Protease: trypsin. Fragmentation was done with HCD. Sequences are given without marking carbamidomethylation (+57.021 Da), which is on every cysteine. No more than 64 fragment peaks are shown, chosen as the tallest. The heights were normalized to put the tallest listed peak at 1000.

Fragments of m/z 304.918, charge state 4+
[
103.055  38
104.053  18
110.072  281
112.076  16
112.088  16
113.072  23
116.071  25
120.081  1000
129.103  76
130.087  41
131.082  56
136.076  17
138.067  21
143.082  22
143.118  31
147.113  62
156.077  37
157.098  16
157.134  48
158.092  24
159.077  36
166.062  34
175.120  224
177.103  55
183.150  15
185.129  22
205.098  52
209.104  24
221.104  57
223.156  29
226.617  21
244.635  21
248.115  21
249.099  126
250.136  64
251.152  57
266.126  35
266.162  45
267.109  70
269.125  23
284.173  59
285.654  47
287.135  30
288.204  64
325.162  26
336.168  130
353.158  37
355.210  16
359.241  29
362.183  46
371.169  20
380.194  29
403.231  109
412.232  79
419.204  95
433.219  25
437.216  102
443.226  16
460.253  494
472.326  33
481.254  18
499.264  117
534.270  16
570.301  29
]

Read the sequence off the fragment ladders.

The precursor has m/z 304.918 and charge 4+, which gives a neutral mass of 1215.643 Da.

y series, C-terminal residue first, counted from water plus a proton (19.018):
y1 147.113: +128.095 = K
y2 284.173: +137.060 = H
y3 355.210: +71.037 = A
y4 412.232: +57.022 = G
y5 499.264: +87.032 = S
y6 570.301: +71.037 = A
Gap from the last y ion to MH+: 646.35 = an unread stretch

For the b series, read from the N-terminus and start from a proton (1.007):
b2 267.109: +266.102 = a gap that could be E + H
b3 380.194: +113.085 = L/I
b4 437.216: +57.022 = G
b5 534.270: +97.054 = P

Between the cleavages of b 534.270 and y 570.301, by the precursor mass: 113.09 = L/I

That gives {266.102}LGPLASGAHK; these steps do not settle the rest. L = Leu or Ile.

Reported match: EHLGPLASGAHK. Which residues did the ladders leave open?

- EH: calculated 266.102, observed 266.102
Peptide mass: 1215.636 Da (calculated).

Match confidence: very high, 99%
Annotation: Imm-H = 110.07, b2-H2O = 249.10, y5 = 499.26, b4 = 437.22, b4-H2O = 419.20, y4 = 412.23, y1-H2O = 129.10, b2 = 267.11, y5++ = 250.14, y1 = 147.11, y2 = 284.17, y6++ = 285.65, b3-H2O = 362.18, y2-H2O = 266.16, y1-NH3 = 130.09, internal SGAH = 353.16, internal GAH = 266.13, internal ASGA = 287.14, b3 = 380.19, y6 = 570.30, y5-H2O = 481.25, b5 = 534.27, y3 = 355.21